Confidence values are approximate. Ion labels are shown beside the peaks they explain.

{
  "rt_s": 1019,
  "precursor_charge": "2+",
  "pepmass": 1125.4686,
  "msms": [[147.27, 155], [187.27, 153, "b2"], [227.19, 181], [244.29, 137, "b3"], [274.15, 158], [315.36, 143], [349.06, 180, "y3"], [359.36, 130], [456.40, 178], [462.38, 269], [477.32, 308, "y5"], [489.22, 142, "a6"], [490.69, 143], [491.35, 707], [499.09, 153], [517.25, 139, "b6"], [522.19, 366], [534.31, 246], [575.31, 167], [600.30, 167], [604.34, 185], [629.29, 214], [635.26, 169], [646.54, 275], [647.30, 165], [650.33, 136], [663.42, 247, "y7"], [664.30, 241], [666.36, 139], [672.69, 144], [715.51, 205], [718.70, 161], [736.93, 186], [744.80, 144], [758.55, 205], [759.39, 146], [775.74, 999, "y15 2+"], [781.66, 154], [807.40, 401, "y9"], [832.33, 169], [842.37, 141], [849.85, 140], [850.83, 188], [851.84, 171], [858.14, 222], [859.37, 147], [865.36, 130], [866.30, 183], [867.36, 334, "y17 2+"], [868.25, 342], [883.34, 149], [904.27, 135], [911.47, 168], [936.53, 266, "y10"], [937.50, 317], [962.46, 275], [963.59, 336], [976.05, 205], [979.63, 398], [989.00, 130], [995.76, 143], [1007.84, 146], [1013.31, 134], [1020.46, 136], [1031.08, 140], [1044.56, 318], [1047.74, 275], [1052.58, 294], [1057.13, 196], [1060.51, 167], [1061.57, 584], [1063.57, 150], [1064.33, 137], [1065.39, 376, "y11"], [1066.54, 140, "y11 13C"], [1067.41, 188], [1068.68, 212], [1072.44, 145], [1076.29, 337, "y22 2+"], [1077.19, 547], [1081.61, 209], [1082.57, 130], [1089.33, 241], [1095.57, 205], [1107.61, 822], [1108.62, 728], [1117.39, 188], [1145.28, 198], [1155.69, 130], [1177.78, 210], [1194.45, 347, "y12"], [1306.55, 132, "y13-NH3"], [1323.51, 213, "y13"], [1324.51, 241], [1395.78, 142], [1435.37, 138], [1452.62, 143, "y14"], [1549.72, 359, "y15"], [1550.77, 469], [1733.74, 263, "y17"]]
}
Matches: {"VSGEGSPSPEEEEEGSGEGASSR": "99%"}
Modified residues: none
Chemical formula: C87H136N26O44
Precursor error: +1.0 ppm
Matched intensity: 24%
Bond coverage: 14 of 22
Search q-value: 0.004
Source protein: Periaxin (Prx, O55103)
Protein positions: 1278-1300
Neutral mass: 2248.923 Da
Specificity: one end was not made by the enzyme

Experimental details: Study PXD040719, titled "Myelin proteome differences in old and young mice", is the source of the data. Sampled organism(s): Mus musculus. Recorded for this sample: strain: C57BL/6J; material: sciatic nerve myelin fraction (pooled nerves); extract: myelin isolated by sucrose gradient ultracentrifugation. Proteolysis was carried out with trypsin. Instrument = Orbitrap Fusion Lumos; fragmentation = HCD. Fragments were measured at unit resolution, so match them within 0.5 m/z.